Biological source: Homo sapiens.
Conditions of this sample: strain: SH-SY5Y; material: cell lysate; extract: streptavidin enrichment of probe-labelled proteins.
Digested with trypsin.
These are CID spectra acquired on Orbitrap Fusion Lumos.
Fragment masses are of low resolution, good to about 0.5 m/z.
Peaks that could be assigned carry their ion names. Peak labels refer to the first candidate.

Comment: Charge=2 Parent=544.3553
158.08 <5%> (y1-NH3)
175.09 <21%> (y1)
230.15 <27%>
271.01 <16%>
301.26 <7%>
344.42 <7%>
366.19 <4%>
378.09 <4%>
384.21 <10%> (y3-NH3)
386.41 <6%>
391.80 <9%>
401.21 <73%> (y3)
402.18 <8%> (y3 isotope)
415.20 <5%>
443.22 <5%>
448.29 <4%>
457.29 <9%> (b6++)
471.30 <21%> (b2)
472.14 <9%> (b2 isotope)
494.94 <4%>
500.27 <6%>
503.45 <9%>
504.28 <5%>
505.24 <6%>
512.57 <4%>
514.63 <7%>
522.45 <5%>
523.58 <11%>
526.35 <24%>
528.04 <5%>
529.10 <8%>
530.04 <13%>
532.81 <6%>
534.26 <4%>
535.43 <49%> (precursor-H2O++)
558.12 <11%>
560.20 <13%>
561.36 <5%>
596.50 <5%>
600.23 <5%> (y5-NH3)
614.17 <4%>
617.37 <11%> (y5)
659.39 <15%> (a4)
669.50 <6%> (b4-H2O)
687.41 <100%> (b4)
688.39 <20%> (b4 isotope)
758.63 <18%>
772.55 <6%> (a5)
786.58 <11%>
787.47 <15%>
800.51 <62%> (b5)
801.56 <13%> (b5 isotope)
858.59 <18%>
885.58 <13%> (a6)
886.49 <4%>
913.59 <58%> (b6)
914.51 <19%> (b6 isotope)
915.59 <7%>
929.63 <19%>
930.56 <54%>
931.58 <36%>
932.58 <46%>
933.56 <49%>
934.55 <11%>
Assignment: K(tmt)LSELLR (80%)
Observed mass: 1086.696 Da